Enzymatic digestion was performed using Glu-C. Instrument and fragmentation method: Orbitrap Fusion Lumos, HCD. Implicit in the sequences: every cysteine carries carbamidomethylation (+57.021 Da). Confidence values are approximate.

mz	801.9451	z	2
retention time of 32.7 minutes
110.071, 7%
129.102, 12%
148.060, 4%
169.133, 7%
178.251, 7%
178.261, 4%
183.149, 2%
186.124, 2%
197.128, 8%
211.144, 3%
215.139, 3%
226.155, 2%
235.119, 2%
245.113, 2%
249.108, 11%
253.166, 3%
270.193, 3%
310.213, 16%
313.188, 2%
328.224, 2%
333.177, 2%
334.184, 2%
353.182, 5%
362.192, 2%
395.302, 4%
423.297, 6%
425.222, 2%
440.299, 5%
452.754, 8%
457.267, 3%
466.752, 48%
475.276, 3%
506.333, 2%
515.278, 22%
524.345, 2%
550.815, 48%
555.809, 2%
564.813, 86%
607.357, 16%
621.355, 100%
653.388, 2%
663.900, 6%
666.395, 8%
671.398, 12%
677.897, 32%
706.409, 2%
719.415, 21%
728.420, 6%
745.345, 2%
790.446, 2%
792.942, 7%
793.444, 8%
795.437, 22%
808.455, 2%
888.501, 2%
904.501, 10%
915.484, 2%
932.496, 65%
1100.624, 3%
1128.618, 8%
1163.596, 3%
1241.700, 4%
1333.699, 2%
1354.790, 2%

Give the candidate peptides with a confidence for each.
1) LRVAPEEHPVLLTE (confidence 99%)

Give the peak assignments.
imm H (110.071), y1 (148.060), internal-PV-CO (169.133), internal-PV (197.128), internal-LT (215.139), internal-HP (235.119), y2 (249.108), b2-NH3 (253.166), b2 (270.193), internal-PVL (310.213), internal-LLT (328.224), y3 (362.192), internal-PVLL (423.297), b4 (440.299), y4-H2O (457.267), b8(2+) (466.752), y4 (475.276), b9(2+) (515.278), internal-PVLLT (524.345), b10-H2O(2+) (555.809), b10(2+) (564.813), b11(2+) (621.355), y6-H2O (653.388), b6 (666.395), y6 (671.398), b12(2+) (677.897), b13-H2O(2+) (719.415), b13(2+) (728.420), y7-H2O (790.446), precursor-H2O(2+) (792.942), precursor-H2O(2+)+i (793.444), b7 (795.437), y7 (808.455), a8 (904.501), b8 (932.496), a10 (1100.624), b10 (1128.618), y10 (1163.596), b11 (1241.700), y12 (1333.699), b12 (1354.790)